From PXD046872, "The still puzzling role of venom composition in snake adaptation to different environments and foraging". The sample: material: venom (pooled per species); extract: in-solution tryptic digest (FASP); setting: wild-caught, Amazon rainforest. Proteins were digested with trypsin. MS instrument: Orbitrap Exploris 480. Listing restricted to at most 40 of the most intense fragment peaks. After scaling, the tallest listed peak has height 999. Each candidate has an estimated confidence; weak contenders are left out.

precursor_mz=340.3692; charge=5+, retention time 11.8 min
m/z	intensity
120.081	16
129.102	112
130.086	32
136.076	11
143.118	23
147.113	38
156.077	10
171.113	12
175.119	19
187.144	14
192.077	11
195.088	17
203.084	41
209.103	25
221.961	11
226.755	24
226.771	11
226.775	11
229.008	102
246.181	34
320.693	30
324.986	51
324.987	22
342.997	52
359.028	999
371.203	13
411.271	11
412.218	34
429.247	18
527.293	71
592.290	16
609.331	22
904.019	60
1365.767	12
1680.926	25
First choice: AHELGHTLGM[Oxidation]HHDVK, 0.60
Fragment assignments:
ion	m/z
y1-H2O	129.102
y1	147.113
y2	246.181
y1-NH3	130.086
b2	209.103